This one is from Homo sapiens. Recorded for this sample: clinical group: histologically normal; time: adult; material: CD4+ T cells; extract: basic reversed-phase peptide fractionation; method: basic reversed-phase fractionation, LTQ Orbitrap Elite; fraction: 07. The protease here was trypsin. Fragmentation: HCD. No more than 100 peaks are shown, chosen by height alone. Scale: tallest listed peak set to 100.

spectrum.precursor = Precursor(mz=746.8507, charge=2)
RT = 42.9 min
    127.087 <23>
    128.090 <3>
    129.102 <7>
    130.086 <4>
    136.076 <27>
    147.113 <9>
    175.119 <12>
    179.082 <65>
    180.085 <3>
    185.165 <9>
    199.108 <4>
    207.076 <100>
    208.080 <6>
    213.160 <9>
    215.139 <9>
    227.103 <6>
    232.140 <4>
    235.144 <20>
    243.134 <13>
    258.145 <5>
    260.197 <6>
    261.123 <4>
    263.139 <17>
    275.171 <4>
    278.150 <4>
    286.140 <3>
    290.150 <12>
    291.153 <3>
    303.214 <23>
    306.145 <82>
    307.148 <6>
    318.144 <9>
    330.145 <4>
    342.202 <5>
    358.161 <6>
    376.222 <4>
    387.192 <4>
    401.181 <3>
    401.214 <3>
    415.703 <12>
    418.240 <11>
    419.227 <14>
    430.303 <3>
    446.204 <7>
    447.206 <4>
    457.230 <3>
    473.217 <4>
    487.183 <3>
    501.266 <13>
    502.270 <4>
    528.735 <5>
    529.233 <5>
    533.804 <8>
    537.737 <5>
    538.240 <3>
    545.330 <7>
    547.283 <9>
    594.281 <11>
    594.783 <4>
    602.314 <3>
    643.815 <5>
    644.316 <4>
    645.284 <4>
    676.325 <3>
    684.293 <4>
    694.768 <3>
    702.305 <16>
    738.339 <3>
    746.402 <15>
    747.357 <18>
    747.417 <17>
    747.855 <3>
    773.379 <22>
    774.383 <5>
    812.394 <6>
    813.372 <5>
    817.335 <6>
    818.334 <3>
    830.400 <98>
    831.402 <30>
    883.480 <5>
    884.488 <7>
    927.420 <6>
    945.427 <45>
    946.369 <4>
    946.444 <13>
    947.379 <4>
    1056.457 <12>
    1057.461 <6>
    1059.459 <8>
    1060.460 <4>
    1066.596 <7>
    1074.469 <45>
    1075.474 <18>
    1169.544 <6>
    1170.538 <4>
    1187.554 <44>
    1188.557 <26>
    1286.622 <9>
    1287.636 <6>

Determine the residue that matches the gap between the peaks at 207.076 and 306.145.
Peak-to-peak difference 99.069; matches valine (V), residue mass 99.068.

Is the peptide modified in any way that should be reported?
Yes, carbamylation on the N-terminus.

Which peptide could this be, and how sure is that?
[+43.0058]-YVLEDGPEEDRK
Match probability: 99%
Other candidates: nothing close

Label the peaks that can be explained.
  129.102 y1-H2O+
  130.086 y1-NH3+
  136.076 immonium Y
  147.113 y1+
  179.082 a1+
  180.085 a1+ isotope
  185.165 internal VL-CO
  199.108 internal PE-CO
  207.076 b1+
  208.080 b1+ isotope
  213.160 internal VL
  215.139 internal LE-CO
  227.103 internal PE
  243.134 internal LE
  278.150 a2+
  303.214 y2+
  306.145 b2+
  307.148 b2+ isotope
  342.202 internal VLE
  358.161 internal LED
  387.192 y6++
  401.181 internal EDR
  401.214 b3-H2O+
  415.703 y7++
  418.240 y3+
  419.227 b3+
  457.230 internal VLED
  473.217 y8++
  528.735 y9-H2O++
  529.233 y9-H2O++ isotope
  537.737 y9++
  538.240 y9++ isotope
  547.283 y4+
  594.281 y10++
  594.783 y10++ isotope
  643.815 y11++
  644.316 y11++ isotope
  645.284 b5-H2O+
  676.325 y5+
  702.305 b6-H2O+
  738.339 precursor-NH3++
  773.379 y6+
  774.383 y6+ isotope
  812.394 y7-H2O+
  813.372 y7-NH3+
  830.400 y7+
  831.402 y7+ isotope
  927.420 y8-H2O+
  945.427 y8+
  1056.457 y9-H2O+
  1057.461 y9-H2O+ isotope
  1074.469 y9+
  1075.474 y9+ isotope
  1169.544 y10-H2O+
  1170.538 y10-H2O+ isotope
  1187.554 y10+
  1188.557 y10+ isotope
  1286.622 y11+
  1287.636 y11+ isotope

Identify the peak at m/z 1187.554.
The ion y10+ accounts for m/z 1187.554: the last 10 residues (LEDGPEEDRK), charge 1+.